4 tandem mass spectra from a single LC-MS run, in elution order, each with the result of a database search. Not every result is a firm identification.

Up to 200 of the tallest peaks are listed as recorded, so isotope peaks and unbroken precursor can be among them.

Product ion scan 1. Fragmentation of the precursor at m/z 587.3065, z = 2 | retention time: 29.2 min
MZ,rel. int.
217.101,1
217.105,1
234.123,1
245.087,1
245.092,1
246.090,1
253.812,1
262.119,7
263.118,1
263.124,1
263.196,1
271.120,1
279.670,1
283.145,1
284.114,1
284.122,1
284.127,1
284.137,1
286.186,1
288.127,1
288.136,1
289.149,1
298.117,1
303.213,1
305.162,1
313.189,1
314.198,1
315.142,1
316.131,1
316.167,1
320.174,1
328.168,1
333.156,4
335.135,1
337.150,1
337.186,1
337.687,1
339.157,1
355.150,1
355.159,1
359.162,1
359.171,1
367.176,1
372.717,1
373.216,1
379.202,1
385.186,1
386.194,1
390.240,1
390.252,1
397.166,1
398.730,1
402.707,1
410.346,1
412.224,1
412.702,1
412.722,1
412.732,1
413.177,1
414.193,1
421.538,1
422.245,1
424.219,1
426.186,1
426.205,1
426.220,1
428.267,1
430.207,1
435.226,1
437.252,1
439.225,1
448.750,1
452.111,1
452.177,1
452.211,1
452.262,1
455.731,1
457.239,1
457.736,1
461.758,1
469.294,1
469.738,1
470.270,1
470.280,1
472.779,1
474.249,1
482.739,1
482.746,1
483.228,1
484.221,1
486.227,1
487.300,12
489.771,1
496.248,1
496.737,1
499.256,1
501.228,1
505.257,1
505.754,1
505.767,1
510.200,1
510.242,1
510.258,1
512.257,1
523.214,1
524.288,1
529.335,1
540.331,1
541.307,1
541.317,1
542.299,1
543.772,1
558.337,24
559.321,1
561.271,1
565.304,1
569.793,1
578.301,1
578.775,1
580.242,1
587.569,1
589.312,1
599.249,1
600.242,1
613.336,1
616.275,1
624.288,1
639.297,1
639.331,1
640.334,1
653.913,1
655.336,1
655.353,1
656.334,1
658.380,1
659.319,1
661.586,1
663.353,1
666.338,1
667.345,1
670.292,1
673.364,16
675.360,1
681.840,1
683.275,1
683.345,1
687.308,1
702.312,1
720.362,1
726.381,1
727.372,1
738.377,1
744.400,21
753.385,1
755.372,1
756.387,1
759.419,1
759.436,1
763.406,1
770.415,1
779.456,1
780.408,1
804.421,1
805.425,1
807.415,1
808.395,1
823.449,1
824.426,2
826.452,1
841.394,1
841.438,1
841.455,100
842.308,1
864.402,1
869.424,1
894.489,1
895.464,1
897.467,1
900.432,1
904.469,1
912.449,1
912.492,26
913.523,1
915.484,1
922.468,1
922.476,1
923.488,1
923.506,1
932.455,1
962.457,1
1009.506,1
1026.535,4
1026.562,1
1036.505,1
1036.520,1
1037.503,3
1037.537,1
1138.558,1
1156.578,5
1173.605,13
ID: no reliable match

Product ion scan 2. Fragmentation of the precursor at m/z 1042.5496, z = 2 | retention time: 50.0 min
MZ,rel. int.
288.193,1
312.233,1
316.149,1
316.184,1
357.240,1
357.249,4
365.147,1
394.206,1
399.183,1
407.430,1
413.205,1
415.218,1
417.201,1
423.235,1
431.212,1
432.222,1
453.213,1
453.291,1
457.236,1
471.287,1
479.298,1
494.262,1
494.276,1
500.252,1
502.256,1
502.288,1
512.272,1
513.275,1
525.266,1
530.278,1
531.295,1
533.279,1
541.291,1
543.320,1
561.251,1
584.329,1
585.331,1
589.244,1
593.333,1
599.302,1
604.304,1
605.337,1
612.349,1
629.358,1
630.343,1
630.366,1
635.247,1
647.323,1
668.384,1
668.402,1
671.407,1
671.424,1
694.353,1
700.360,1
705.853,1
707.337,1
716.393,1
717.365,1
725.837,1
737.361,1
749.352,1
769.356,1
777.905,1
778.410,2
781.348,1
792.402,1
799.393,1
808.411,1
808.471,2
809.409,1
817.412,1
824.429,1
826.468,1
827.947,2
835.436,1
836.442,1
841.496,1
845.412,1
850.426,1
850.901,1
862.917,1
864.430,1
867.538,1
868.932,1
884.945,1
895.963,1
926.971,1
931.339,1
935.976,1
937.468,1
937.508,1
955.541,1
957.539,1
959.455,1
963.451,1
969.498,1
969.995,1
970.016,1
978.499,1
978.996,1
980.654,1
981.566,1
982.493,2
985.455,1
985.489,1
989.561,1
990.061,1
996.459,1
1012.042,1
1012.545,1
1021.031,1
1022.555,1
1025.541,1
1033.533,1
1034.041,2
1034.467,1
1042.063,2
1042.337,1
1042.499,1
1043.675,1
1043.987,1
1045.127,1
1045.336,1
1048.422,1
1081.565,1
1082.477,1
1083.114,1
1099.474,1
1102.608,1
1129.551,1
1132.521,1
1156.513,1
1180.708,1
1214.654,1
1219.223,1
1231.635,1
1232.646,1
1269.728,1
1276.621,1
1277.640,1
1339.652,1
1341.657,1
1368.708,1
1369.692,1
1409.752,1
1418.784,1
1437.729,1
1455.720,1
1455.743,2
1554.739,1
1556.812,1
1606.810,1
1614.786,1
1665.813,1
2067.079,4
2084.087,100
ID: TITDVVSHEFFHTVNPLK (prob. 90%)
Mass error: +5.2 ppm
Interpreted peaks:
357.249: y_3
471.287: y_4
671.407: y_6
808.471: y_7
955.541: y_8
1102.608: y_9
1231.635: y_10
1368.708: y_11
1455.743: y_12
777.905: y_13++
884.945: y_15++
316.184: b_3
431.212: b_4
530.278: b_5
629.358: b_6
716.393: b_7
982.493: b_9
1129.551: b_10
1276.621: b_11
707.337: b_12++
864.430: b_15++
969.498: b_17++
937.508: y_8-H2O
1437.729: y_12-H2O
926.971: y_16-NH3++
413.205: b_4-H2O
512.272: b_5-H2O
835.436: b_8-H2O
288.193: a_3
502.288: a_5
1033.533: parent-H2O++
1034.041: parent-NH3++
2084.087: parent
630.366: b_6 isotope
778.410: y_13++ isotope
969.995: b_17++ isotope
1232.646: y_10 isotope

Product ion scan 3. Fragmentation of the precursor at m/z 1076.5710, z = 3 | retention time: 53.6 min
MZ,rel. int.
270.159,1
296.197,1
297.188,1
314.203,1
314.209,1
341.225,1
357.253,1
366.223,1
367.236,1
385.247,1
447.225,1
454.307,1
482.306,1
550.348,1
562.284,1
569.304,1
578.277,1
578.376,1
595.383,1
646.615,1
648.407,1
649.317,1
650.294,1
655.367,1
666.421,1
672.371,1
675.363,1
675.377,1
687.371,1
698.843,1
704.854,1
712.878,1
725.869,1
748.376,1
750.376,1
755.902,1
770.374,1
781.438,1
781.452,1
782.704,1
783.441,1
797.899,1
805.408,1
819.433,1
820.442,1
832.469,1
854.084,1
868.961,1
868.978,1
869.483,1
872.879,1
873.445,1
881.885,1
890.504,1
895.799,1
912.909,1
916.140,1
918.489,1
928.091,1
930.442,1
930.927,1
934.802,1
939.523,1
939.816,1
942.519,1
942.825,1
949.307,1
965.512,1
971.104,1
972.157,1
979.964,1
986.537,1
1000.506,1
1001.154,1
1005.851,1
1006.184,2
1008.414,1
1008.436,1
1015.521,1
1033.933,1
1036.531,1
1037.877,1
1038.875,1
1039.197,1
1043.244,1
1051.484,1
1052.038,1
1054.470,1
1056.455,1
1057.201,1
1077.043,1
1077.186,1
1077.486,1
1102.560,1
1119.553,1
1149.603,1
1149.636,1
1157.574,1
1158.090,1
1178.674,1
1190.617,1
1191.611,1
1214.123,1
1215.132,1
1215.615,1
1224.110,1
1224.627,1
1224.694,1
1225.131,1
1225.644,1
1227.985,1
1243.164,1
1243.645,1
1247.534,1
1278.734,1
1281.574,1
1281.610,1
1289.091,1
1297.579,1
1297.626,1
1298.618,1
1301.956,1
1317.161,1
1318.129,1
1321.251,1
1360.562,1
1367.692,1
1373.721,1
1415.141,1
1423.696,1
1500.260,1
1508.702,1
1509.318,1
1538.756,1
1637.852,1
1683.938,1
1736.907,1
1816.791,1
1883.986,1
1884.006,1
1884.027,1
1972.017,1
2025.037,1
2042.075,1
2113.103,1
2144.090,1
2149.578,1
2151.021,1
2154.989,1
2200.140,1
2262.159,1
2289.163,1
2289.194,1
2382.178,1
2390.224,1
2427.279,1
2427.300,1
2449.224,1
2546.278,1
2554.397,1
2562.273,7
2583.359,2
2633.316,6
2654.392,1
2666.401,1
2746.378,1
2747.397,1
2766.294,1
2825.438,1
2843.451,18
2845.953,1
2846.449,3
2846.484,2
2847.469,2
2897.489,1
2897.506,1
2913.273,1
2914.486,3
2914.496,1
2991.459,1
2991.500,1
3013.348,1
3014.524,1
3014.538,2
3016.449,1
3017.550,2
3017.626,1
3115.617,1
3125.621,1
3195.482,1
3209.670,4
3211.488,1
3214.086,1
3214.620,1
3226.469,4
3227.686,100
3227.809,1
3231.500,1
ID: not identified
Some peaks fit a peptide that may have been co-isolated: LVTAPLANGTFNTQDLTLFKDYKLPSSSGK (3+), giving b_3 314.209, b_4 385.247, y_6 562.284, b_6 595.383, b_7 666.421, y_7 675.363, y_15 1683.938, y_20 2289.163, y_21 2390.224, y_28 3014.538

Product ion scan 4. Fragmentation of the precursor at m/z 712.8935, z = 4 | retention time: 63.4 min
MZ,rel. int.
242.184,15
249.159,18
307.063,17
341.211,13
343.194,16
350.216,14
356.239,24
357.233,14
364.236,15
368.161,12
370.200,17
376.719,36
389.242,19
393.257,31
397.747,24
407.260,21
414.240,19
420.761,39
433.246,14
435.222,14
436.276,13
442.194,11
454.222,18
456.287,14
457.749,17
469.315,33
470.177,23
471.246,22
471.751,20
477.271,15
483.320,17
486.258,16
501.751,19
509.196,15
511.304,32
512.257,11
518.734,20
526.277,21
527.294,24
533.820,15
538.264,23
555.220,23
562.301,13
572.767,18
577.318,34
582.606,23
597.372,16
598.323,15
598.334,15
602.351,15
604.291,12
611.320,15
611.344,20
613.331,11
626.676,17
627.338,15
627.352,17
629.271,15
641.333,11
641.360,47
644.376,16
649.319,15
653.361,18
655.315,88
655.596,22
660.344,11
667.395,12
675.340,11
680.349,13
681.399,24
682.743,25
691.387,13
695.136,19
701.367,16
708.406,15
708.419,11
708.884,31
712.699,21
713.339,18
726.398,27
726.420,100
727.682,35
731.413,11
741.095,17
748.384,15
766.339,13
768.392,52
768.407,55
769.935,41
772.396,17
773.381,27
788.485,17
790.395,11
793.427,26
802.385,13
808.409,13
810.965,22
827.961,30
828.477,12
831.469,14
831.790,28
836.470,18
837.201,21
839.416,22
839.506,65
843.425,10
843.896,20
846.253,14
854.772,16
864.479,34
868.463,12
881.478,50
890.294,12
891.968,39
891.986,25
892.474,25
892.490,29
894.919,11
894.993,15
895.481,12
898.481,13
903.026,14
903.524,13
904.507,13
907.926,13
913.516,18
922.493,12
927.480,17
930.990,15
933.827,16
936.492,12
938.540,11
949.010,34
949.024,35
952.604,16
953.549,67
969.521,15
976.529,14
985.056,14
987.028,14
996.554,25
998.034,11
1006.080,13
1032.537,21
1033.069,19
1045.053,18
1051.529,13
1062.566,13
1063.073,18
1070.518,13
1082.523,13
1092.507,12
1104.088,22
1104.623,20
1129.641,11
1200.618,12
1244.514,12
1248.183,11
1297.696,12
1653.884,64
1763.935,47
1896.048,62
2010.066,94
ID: IKNPSSVLNLEDLKPGVYLLEFTMK (prob. 99%)
Mass error: -0.2 ppm
Species: Chryseobacterium nematophagum
Interpreted peaks:
526.277: y_4
655.315: y_5
768.392: y_6
881.478: y_7
1200.618: y_10
1297.696: y_11
769.935: y_13++
1653.884: y_14
891.968: y_15++
1896.048: y_16
2010.066: y_17
831.790: y_22+++
242.184: b_2
627.352: b_6
726.420: b_7
839.506: b_8
953.549: b_9
477.271: b_9++
533.820: b_10++
598.334: b_11++
903.026: b_17++
602.351: b_17+++
708.406: b_7-H2O
414.240: int SVLN
433.246: int GVYL
471.246: int LEDL
486.258: int EDLK
598.323: int PSSVLN
892.474: y_15++ isotope
903.524: b_17++ isotope

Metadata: Taxon: Chryseobacterium nematophagum. The sample: material: culture supernatant (secreted proteins); genotype: wild type; time: overnight culture; extract: TCA precipitation. The protein sample was treated with trypsin for digestion. Spectrometer: timsTOF HT.